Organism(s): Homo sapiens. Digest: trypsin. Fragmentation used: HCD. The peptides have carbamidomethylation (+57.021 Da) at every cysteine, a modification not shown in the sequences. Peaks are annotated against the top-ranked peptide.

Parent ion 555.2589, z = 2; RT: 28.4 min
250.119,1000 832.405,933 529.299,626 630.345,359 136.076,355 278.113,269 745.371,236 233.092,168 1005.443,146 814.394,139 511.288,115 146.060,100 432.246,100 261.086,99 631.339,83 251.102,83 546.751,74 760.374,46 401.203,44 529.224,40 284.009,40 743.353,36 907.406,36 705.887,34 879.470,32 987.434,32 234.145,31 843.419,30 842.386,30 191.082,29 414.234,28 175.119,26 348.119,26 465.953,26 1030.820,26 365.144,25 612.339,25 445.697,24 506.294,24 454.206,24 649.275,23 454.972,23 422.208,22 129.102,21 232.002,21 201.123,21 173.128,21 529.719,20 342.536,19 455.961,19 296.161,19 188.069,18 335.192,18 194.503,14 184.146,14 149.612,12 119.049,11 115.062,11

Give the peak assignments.
234.145,y2 +SK
335.192,y3 +T
432.246,y4 +P
529.299,y5 +P
630.345,y6 +T
745.371,y7 +D
832.405,y8 +S
278.113,b2 +NY
365.144,b3 +S
129.102,y1-H2O
414.234,y4-H2O
511.288,y5-H2O
612.339,y6-H2O
814.394,y8-H2O
261.086,b2-NH3
348.119,b3-NH3
250.119,a2
546.751,p-NH3²⁺
233.092,int(YS-H2O)
251.102,int(YS)
296.161,int(TPP)
136.076,Imm-Y

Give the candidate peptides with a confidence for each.
NYSDTPPTSK (almost certain, 99%)

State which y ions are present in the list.
y2, y3, y4, y5, y6, y7 and y8.

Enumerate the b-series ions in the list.
b2 and b3.